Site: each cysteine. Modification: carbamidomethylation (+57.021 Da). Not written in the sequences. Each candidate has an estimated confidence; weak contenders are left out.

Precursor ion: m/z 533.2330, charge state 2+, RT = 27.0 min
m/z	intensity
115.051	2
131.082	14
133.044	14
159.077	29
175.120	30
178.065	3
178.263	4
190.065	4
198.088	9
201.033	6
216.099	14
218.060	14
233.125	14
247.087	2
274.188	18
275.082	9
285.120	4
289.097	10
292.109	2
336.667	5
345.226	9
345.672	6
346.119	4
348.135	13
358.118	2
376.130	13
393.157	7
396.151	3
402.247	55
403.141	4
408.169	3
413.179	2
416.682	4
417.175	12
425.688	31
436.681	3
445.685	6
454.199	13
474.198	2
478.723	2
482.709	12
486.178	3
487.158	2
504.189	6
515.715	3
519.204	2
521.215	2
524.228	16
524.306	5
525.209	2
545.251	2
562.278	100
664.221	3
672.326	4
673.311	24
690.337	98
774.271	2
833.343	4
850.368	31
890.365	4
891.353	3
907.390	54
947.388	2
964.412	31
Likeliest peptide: TGGCQCGAVR
Conf.: 99%
Precursor mass error: +2.2 ppm
Matched intensity: 90%
From protein: Hypothetical conserved protein (RHE_CH01421, Q2KAB2)
Location: 7-16
Precursor neutral mass: 1064.451 Da
Order not fixed by the main ion series: none
Peak identities:
mz,ion
115.051,int GG
131.082,a2
133.044,imm C(cam)
159.077,b2
175.120,y1
190.065,int GC-CO
198.088,b3-H2O
216.099,b3
218.060,int GC
274.188,y2
275.082,int GGC
289.097,int CQ
345.226,y3
345.672,y6²⁺
346.119,int GCQ
348.135,a4
358.118,b4-H2O
376.130,b4
402.247,y4
403.141,int GGCQ
417.175,y7-NH3²⁺
425.688,y7²⁺
445.685,y8-NH3²⁺
454.199,y8²⁺
474.198,y9-NH3²⁺
482.709,y9²⁺
486.178,b5-H2O
487.158,b5-NH3
504.189,b5
524.228,precursor-H2O²⁺
545.251,y5-NH3
562.278,y5
664.221,b6
673.311,y6-NH3
690.337,y6
774.271,b8-H2O
833.343,y7-NH3
850.368,y7
890.365,y8-NH3
891.353,b9
907.390,y8
947.388,y9-NH3
964.412,y9

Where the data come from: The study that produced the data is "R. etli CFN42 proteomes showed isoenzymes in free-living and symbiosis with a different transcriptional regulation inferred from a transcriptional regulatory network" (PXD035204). The specimen is from Rhizobium etli CFN 42. The sample: strain: CFN42; material: free-living cells; setting: free-living culture; time: 6 h growth; medium: minimal medium with ammonium chloride and succinate. Digestion of the proteins employed trypsin. Run on LTQ, fragmented with HCD.